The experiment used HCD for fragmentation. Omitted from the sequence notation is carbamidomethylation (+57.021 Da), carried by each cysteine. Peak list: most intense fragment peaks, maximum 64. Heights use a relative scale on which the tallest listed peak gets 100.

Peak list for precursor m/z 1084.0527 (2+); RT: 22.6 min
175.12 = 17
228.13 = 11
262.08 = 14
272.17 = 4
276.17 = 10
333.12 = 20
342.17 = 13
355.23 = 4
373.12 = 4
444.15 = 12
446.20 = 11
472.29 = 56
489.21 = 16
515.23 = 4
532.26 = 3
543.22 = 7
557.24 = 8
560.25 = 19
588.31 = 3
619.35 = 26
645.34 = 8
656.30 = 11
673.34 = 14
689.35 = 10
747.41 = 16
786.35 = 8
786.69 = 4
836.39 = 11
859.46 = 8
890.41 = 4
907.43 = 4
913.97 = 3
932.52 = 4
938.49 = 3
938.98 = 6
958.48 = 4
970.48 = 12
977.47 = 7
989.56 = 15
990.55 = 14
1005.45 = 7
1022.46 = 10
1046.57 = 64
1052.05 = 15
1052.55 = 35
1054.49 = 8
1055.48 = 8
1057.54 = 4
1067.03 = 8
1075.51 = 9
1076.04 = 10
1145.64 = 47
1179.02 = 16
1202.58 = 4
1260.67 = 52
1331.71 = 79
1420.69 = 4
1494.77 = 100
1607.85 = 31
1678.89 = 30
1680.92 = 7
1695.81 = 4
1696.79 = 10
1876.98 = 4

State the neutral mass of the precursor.
First m/z − 1.00728, then × 2: 2166.091 Da.

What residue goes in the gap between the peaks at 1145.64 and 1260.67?
The gap amounts to 115.03; the matching residue is aspartate (D) at residue mass 115.03.

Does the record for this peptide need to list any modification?
Yes. What should be reported: oxidation on M4.

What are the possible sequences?
1) VQNM(+15.99)ALYADVGGKQFPVTRG: 99%

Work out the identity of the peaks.
y8 at 932.52, y9 at 989.56, y10 at 1046.57, y11 at 1145.64, y12 at 1260.67, y13 at 1331.71, y14 at 1494.77, y15 at 1607.85, y16 at 1678.89, y18^2+ at 970.48, b2 at 228.13, b3 at 342.17, b4 at 489.21, b5 at 560.25, b6 at 673.34, b7 at 836.39, b8 at 907.43, b9 at 1022.46, b5-17 at 543.22, b6-17 at 656.30, b8-17 at 890.41, a5 at 532.26, a6 at 645.34, prec-64^2+ at 1052.05, internal NM(+15.99) at 262.08, internal NM(+15.99)A at 333.12, internal NM(+15.99)AL at 446.20, prec-64^2+ isotope at 1052.55

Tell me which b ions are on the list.
b2, b3, b4, b5, b6, b7, b8 and b9.

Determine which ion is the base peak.
m/z 1494.77 is assigned as y14, that is, the last 14 residues (YADVGGKQFPVTRG), charge 1+.

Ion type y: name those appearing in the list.
y8, y9, y10, y11, y12, y13, y14, y15, y16 and y18.

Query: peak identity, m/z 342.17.
What appears at m/z 342.17 is b3, namely the first 3 residues (VQN), charge 1+.